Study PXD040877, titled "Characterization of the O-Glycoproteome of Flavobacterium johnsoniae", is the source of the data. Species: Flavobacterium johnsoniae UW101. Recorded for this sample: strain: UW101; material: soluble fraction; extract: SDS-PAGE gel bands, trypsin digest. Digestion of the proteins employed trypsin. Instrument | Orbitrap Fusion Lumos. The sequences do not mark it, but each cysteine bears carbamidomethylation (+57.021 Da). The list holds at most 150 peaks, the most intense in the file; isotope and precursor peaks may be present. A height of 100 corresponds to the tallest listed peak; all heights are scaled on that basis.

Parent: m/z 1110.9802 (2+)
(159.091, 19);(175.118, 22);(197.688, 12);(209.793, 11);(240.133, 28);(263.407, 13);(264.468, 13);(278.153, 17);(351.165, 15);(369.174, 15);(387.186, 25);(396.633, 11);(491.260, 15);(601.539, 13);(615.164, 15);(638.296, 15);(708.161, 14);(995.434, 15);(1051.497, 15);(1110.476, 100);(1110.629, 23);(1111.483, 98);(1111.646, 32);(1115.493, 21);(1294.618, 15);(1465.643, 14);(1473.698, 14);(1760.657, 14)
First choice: EKEQYGENQYGAWM(+15.99)NVMK
Confidence in the match: 90%
Modified residues: oxidation on M14
Molecular formula: C96H141N25O32S2
Calculated mass: 2219.9616 Da
Error: -7.1 ppm
Intensity explained: 27%
Backbone bonds with an ion: 5 of 17
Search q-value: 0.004
Measured neutral mass: 2219.946 Da
Stretches of unproven order: E1-E3, Q4-Q9, Y10-W13, N15-V16, M17-K18
Identified fragments: 240.133: b2-H2O, 387.186: b3, 1115.493: y9, 159.091: imm(W), 278.153: y2, 638.296: y5, 491.260: y4, 369.174: b3-H2O, 1051.497: y9-CH4SO